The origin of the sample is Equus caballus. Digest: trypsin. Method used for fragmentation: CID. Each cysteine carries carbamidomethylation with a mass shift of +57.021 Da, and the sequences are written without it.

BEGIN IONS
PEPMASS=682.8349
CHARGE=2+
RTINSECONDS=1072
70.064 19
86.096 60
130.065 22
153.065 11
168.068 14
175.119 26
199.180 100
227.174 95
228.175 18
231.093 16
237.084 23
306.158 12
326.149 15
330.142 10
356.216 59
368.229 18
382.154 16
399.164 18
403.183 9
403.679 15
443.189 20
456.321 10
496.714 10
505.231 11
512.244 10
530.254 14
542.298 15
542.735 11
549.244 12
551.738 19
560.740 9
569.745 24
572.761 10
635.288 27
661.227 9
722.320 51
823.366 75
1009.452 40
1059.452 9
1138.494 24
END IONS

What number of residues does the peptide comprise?
Residue count: 11.

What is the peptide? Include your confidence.
LIEWTSSQNMR
Conf.: confident, 99%

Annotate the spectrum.
immonium L/I	86.10
y1	175.12
a2	199.18
b2	227.17
b2+i	228.18
y2	306.16
int(SQN)	330.14
b3	356.22
y3-NH3	403.18
y7-NH3²⁺	403.68
y8-NH3²⁺	496.71
y8²⁺	505.23
b4	542.30
y9-H2O²⁺	560.74
y9²⁺	569.75
y5	635.29
y6	722.32
y7	823.37
y8	1009.45
y9	1138.49

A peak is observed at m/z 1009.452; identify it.
It is y8 at m/z 1009.452: the last 8 residues (WTSSQNMR), charge 1+.

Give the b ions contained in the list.
b2, b3 and b4.